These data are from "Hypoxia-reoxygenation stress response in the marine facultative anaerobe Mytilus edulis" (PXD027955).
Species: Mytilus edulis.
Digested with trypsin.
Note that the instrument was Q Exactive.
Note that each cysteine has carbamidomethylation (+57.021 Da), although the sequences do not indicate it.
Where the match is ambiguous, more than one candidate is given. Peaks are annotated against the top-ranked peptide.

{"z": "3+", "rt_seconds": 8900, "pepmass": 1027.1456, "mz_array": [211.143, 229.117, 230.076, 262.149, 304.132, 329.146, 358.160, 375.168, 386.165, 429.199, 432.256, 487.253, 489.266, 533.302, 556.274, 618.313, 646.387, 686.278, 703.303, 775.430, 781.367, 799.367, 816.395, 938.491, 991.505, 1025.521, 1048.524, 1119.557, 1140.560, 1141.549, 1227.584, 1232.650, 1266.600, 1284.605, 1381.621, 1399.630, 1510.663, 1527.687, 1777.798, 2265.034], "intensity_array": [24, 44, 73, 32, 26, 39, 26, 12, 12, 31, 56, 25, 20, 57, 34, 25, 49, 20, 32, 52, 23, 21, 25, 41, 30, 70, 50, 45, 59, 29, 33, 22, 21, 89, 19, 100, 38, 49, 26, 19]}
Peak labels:
211.14 int. LP
230.08 b2
262.15 y2
304.13 int. GVM[+15.9949]
329.15 b3
375.17 int. AGVM[+15.9949]
432.26 y4
487.25 int. PIFE
533.30 y5
556.27 b6
646.39 y6
686.28 b7-NH3
703.30 b7
775.43 y7
799.37 b8-NH3
816.40 b8
938.49 y8
1025.52 y9
1140.56 y10
1227.58 y11
1266.60 y12-H2O
1284.61 y12
1381.62 y13-H2O
1399.63 y13
1510.66 y14-NH3
1527.69 y14
1777.80 y16
Suggested sequence: DNVAGVM[+15.9949]LPIFESYQDGSDSYELTGLSR
How sure: very high
Mods: oxidation on M7
Chemical formula: C133H203N33O49S
Calculated monoisotopic mass: 3078.4128 Da
Explained intensity: 75%
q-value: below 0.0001
Protein match: ATPeV1D (MEDL_53094, A0A8S3UEZ0)
Species: Mytilus edulis
Stretches of unproven order: D1-N2, A4-V6, P9-E12, S13-Y14, G25-L26, S27-R28